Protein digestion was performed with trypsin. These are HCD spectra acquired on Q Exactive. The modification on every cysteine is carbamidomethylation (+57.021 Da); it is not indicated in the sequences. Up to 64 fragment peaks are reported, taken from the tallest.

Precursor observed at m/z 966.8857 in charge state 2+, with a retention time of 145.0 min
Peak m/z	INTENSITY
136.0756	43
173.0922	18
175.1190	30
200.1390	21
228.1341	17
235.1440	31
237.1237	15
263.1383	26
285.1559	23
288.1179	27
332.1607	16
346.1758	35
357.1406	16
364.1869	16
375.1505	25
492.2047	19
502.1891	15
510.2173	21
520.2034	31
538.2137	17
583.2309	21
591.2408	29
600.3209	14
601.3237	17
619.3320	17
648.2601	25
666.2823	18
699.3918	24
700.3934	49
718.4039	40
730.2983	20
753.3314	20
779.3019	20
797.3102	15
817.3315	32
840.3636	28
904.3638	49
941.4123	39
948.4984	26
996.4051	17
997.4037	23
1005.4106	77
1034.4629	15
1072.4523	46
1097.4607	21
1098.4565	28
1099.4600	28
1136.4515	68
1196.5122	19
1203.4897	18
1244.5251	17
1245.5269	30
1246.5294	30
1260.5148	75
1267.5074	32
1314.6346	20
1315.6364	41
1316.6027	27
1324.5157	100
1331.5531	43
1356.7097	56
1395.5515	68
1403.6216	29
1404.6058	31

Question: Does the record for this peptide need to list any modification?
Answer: Yes, the peptide is modified: oxidation on M15 and oxidation on M16.

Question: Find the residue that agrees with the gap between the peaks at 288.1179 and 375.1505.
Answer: The spacing of 87.0326 matches serine (S), whose residue mass is 87.0320.

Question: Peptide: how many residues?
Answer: 17 residues in total.

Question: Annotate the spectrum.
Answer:
y1 +R 175.12
y4 +NM[+15.9949]M[+15.9949] 583.23
y5 +F 730.30
y6 +S 817.33
y7 +S 904.36
y8 +T 1005.41
y9 +M 1136.45
y11 +GM 1324.52
y12 +A 1395.55
b2 +TA 173.09
b3 +D 288.12
b4 +S 375.15
b5 +Y 538.21
b8 +AGM 797.31
y6-CH4SO 753.33
y7-CH4SO 840.36
y8-CH4SO 941.41
y9-CH4SO 1072.45
y10-CH4SO 1203.49
y11-CH4SO 1260.51
y12-CH4SO 1331.55
b4-H2O 357.14
b5-H2O 520.20
b6-H2O 591.24
b7-H2O 648.26
b8-H2O 779.30
a5 510.22
immonium Y 136.08

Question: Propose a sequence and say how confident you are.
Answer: TADSYAGMMTSSFNM[+15.9949]M[+15.9949]R
How sure: almost certain, 99%

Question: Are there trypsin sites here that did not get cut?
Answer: None were missed.

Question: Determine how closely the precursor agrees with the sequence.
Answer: The m/z should be 966.8834 in theory, so the error is +2.4 ppm.

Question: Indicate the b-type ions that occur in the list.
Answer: b2, b3, b4, b5 and b8.